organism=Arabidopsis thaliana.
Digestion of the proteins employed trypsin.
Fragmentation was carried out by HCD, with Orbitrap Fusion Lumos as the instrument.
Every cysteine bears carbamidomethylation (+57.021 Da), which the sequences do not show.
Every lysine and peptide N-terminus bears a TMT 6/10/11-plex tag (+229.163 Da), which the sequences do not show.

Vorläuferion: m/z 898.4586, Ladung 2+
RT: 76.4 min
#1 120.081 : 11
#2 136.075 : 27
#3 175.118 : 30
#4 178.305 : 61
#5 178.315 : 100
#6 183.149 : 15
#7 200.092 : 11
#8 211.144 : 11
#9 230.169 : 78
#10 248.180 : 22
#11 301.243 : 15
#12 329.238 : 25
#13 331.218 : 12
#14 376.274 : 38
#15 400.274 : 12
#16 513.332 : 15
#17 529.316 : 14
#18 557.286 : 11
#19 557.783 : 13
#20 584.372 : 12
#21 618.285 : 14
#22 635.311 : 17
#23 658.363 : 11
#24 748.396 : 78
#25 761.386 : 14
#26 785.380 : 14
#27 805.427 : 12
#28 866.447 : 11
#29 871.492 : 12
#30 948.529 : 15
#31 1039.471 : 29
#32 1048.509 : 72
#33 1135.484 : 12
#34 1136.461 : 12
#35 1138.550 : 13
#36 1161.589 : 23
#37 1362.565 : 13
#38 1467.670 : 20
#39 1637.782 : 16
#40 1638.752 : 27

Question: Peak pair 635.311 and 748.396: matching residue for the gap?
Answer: The gap equals 113.085 and corresponds to leucine or isoleucine (L/I), which has a residue mass of 113.084.

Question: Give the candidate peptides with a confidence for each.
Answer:
1) VAEEFQDLPAYER (near certain)

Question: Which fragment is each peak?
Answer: 230.169 [whole tag] | 748.396 [y6] | 1048.509 [b7] | 175.118 [y1] | 136.075 [immonium Y] | 329.238 [b1] | 1161.589 [b8] | 1467.670 [y12] | 635.311 [y5] | 301.243 [a1] | 183.149 [int LP-28] | 529.316 [b3] | 618.285 [y5-17] | 1138.550 [y9] | 400.274 [b2] | 805.427 [b5] | 120.081 [immonium F] | 658.363 [b4] | 211.144 [int LP]

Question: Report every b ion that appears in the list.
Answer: b1, b2, b3, b4, b5, b7 and b8.

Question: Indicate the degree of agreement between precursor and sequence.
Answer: m/z (calc) = 898.4568; error = +2.0 ppm.